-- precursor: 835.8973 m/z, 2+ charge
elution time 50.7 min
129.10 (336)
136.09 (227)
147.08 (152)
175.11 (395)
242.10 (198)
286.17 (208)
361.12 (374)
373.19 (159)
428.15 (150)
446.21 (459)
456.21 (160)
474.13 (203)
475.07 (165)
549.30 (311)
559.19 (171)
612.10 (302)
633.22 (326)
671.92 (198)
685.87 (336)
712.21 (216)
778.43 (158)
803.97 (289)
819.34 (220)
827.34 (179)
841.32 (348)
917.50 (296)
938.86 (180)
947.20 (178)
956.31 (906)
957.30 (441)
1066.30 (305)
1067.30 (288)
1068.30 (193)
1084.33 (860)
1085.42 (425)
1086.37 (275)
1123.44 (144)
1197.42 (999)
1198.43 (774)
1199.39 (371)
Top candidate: TSDGLLQDEYSTSVR - 0.99
Chemical formula: C69H111N19O29 | Calculated mass: 1669.7795 Da | Mass error: +0.3 ppm | Explained intensity: 58% | Backbone bonds with an ion: 7 of 14 | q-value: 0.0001 | Neutral mass: 1669.780 Da
Peak labels:
m/z 136.09: imm Y
m/z 175.11: y1
m/z 286.17: b3-H2O
m/z 361.12: y3 or b4
m/z 446.21: a5
m/z 456.21: b5-H2O
m/z 474.13: b5
m/z 549.30: y5
m/z 559.19: a6
m/z 712.21: y6
m/z 841.32: y7
m/z 956.31: y8
m/z 957.30: y8 13C
m/z 1084.33: y9
m/z 1085.42: y9 13C
m/z 1197.42: y10
m/z 1198.43: y10 13C

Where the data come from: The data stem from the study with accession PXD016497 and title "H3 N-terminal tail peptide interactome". Organism(s): Xenopus laevis. Conditions of this sample: material: egg extract; extract: biotinylated H3.3 N-terminal tail peptide pull-down, streptavidin beads. The digesting enzyme was trypsin. These are HCD spectra acquired on Orbitrap Fusion. The fragment scans are low resolution (about ±0.5 m/z).